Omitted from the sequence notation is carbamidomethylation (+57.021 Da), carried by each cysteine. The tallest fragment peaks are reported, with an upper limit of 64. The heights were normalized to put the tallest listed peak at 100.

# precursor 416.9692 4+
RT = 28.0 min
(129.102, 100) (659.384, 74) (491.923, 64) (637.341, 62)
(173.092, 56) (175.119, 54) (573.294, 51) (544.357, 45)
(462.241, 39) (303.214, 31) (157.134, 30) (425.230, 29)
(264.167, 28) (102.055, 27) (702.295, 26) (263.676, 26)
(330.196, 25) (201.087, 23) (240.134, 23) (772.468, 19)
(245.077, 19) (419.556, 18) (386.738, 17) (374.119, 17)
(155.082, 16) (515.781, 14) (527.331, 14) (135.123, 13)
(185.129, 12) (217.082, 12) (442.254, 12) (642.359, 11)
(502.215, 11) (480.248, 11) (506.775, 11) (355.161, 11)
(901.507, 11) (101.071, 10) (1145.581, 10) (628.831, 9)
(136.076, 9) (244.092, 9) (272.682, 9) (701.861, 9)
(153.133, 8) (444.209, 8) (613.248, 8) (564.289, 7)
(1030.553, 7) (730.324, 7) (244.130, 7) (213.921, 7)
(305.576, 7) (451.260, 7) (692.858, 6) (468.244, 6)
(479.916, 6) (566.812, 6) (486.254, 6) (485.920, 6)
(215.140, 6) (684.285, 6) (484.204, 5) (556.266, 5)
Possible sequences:
1. IGEDYISDLDQLRK [highly likely]
Calculated monoisotopic mass: 1663.8417 Da
Precursor error: +3.6 ppm
Matched intensity: 33%
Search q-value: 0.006
Source protein: Glycogen phosphorylase, muscle form (Pygm, Q9WUB3)
Position in protein: 508-521
Neutral mass: 1663.848 Da
Order not shown by the fragments: I1-D8, Q11-L12, R13-K14
Peak assignments: 303.214 [y2]; 544.357 [y4]; 272.682 [y4++]; 659.384 [y5]; 330.196 [y5++]; 772.468 [y6]; 386.738 [y6++]; 129.102 [y1-H2O]; 527.331 [y4-NH3]; 264.167 [y4-NH3++]; 642.359 [y5-NH3]; 101.071 [Q immonium]; 102.055 [E immonium]; 136.076 [Y immonium]

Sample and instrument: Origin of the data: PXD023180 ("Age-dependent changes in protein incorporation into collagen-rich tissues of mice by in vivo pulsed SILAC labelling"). The biological material was derived from Mus musculus. Experimental condition: treatment: pulsed SILAC heavy lysine diet. Digest: trypsin. Method used for fragmentation: HCD.